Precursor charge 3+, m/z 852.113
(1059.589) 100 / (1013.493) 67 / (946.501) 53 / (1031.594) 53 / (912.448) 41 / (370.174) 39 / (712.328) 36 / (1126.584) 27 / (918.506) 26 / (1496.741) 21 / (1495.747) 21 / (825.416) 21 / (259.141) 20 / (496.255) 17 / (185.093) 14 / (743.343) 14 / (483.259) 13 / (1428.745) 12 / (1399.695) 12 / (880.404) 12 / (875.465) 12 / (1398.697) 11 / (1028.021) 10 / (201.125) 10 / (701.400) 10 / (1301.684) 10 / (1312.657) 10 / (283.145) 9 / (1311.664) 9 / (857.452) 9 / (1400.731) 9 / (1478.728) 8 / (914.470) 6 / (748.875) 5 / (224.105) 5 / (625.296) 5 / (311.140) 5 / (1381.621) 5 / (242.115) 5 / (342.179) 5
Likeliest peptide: (+26)-LLRYESSALPSGQLTSLSEYASR (prob. 0.80)
Peak assignments:
(1059.589) 100 = b9 / (1013.493) 67 = y9 / (946.501) 53 = b8 / (1031.594) 53 = a9 / (912.448) 41 = y8 / (370.174) 39 = internal PSGQ / (712.328) 36 = y6 / (1126.584) 27 = y10 / (918.506) 26 = a8 / (1496.741) 21 = y14 isotope / (1495.747) 21 = y14 / (825.416) 21 = y7 / (259.141) 20 = ? / (496.255) 17 = y4 / (185.093) 14 = internal PS / (743.343) 14 = ? / (483.259) 13 = internal PSGQL / (1428.745) 12 = b13 / (1399.695) 12 = y13 isotope / (880.404) 12 = ? / (875.465) 12 = b7 / (1398.697) 11 = y13 / (1028.021) 10 = ? / (201.125) 10 = internal SL / (701.400) 10 = b5 / (1301.684) 10 = ? / (1312.657) 10 = y12 isotope / (283.145) 9 = ? / (1311.664) 9 = y12 / (857.452) 9 = b7-H2O / (1400.731) 9 = ? / (1478.728) 8 = y14-NH3 / (914.470) 6 = ? / (748.875) 5 = ? / (224.105) 5 = internal PSG-H2O / (625.296) 5 = y5 / (311.140) 5 = ? / (1381.621) 5 = ? / (242.115) 5 = internal PSG / (342.179) 5 = ?

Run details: Sample species: Homo sapiens. Sample conditions: strain: HEK293T; material: mitochondrial lysate pull-down; treatment: bait: TRAP1 wild type. Digestion was done with trypsin. Acquisition details: instrument Q Exactive, fragmentation HCD.